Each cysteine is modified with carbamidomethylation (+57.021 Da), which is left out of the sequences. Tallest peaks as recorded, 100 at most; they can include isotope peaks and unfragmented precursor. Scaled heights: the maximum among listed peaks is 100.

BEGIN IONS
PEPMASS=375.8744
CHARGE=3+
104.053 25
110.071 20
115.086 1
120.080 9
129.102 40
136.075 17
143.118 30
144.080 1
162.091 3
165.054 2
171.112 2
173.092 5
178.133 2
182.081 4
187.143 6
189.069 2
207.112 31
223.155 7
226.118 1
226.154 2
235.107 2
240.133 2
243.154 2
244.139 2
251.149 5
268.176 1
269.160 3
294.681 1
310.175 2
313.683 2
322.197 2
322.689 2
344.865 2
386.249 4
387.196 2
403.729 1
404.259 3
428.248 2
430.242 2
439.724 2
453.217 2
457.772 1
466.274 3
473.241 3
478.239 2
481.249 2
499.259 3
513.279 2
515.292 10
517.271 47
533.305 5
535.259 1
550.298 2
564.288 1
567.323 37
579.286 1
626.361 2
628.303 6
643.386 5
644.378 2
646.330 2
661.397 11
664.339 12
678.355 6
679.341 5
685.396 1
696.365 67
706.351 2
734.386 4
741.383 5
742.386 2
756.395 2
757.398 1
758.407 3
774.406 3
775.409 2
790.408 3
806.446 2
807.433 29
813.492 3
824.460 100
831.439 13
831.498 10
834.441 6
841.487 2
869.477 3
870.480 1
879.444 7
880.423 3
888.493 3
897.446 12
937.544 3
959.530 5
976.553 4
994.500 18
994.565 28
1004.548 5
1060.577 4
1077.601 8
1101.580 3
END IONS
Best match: MGIKETRKY (prob. 99%)
Mods: none | Calculated mass: 1124.6012 Da | Error: +0.1 ppm | Explained intensity: 53% | Bonds covered: 8 of 8 | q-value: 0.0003 | Source protein: Large ribosomal subunit protein uL24m (MRPL24, Q96A35) | Observed mass: 1124.601 Da | Stretches of unproven order: none
Assigned peaks:
- y6, 824.460
- y5, 696.365
- y4, 567.323
- b4-NH3++, 207.112
- int GI-CO, 143.118
- y6-NH3, 807.433
- y8, 994.565
- Imm-M, 104.053
- Imm-Y, 136.075
- int KETR, 515.292
- y5-H2O, 678.355
- y5-NH3, 679.341
- y8-H2O, 976.553
- y1, 182.081
- int TRK, 386.249
- y7, 937.544
- y3, 466.274
- y2, 310.175
- int GIKE, 428.248
- b2, 189.069
- int GI, 171.112
- b4, 430.242
- int ETR, 387.196
- y6-H2O, 806.446
- y4-NH3, 550.298
- y6-H2O++, 403.729

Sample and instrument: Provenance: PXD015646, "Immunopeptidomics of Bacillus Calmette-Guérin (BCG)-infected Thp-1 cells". Keep in mind that nobody digested this sample with a protease before measuring it. The mass spectrometer was Orbitrap Fusion Lumos.